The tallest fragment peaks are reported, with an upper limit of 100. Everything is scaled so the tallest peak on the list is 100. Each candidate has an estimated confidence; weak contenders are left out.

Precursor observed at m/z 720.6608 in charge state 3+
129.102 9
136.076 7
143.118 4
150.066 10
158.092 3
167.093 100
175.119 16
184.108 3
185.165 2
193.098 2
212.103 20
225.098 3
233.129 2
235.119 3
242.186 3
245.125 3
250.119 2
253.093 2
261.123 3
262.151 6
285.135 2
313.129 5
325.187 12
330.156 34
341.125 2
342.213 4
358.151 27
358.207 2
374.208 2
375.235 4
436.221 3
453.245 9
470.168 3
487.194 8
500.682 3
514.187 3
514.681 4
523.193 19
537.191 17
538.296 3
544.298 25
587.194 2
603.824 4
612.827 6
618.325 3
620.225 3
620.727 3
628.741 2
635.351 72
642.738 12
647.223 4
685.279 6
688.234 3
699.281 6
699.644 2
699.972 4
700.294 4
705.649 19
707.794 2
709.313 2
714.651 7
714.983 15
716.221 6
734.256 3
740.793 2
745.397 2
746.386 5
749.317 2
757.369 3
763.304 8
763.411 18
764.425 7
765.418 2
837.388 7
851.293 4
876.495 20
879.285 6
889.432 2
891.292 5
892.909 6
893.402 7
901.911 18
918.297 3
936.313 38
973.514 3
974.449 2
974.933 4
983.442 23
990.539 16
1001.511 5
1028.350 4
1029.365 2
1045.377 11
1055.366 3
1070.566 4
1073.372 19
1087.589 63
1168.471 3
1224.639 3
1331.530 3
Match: H[Carbamidomethyl]YEC[Carbamidomethyl]SSDHPNLQPYLSR
Confidence: uncertain, 55%
Runners-up: [Carbamidomethyl]-HYEC[Carbamidomethyl]SSDHPNLQPYLSR, outside chance, 35%
Same sequence; the site is what is uncertain.
From protein: Gamma-crystallin D (CRYGD, P07320) | Location: 16-32 | Species: Homo sapiens | Measured neutral mass: 2158.961 Da
Matched peaks for the leading candidate: 175.119 (y1 +R) | 262.151 (y2 +S) | 375.235 (y3 +L) | 538.296 (y4 +Y) | 635.351 (y5 +P) | 763.411 (y6 +Q) | 876.495 (y7 +L) | 990.539 (y8 +N) | 1087.589 (y9 +P) | 544.298 (y9(2+)) | 1224.639 (y10 +H) | 612.827 (y10(2+)) | 757.369 (y13(2+) +SSD) | 837.388 (y14(2+) +C[Carbamidomethyl]) | 901.911 (y15(2+) +E) | 983.442 (y16(2+) +Y) | 358.151 (b2 +H[Carbamidomethyl]Y) | 487.194 (b3 +E) | 647.223 (b4 +C[Carbamidomethyl]) | 734.256 (b5 +S) | 936.313 (b7 +SD) | 1073.372 (b8 +H) | 537.191 (b8(2+)) | 642.738 (b10(2+) +PN) | 699.281 (b11(2+) +L) | 763.304 (b12(2+) +Q) | 158.092 (y1-17) | 245.125 (y2-17) | 358.207 (y3-17) | 618.325 (y5-17) | 745.397 (y6-18) | 746.386 (y6-17) | 973.514 (y8-17) | 1070.566 (y9-17) | 603.824 (y10-18(2+)) | 892.909 (y15-18(2+)) | 893.402 (y15-17(2+)) | 974.933 (y16-17(2+)) | 918.297 (b7-18) | 1055.366 (b8-18) | 167.093 (a1) | 330.156 (a2) | 1045.377 (a8) | 714.651 (p-18(3+)) | 714.983 (p-17(3+)) | 184.108 (internal PN-28) | 212.103 (internal PN) | 225.098 (internal DH-28) | 233.129 (internal PY-28) | 235.119 (internal HP) | 253.093 (internal DH) | 261.123 (internal PY) | 325.187 (internal PNL) | 374.208 (internal PYL) | 453.245 (internal PNLQ) | 136.076 (immonium Y)

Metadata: The sample under study is from Homo sapiens. Proteins were cut into peptides with trypsin. Acquisition: HCD on Q Exactive.